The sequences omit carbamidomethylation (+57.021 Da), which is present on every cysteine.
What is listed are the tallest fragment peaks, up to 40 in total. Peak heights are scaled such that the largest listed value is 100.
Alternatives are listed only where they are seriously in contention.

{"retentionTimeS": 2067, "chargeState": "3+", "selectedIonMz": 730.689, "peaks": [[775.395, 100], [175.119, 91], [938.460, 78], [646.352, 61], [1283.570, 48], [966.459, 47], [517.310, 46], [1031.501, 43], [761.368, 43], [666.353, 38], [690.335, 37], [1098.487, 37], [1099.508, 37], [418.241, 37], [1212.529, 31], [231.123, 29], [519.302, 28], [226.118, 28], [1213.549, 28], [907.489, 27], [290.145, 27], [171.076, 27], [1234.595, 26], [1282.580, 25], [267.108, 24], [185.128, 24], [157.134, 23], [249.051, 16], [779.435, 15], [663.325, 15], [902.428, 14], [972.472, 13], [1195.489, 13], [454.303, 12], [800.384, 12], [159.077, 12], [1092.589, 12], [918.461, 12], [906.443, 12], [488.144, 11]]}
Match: TGIKHELQANCYEEVKDR
Estimated probability: 0.99
Elemental formula: C92H148N28O32S | Theoretical neutral mass: 2189.0535 Da | Explained intensity: 59% | Bond coverage: 13 of 17 | Neutral mass: 2189.045 Da
Fragment assignments:
ion	m/z
b2	159.077
y1	175.119
internal HE	267.108
y2	290.145
y3	418.241
y4	517.310
b5-H2O	519.302
y5	646.352
b6	666.353
y6	775.395
b7	779.435
b8	907.489
y7	938.460
b10	1092.589
y8	1098.487
y9	1212.529
b11-H2O	1234.595
y10	1283.570

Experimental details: Sample origin: Homo sapiens. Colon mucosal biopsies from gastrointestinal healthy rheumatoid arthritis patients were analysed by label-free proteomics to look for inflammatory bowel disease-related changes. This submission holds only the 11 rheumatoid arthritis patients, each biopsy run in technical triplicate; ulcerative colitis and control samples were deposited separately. The experiment used HCD for fragmentation.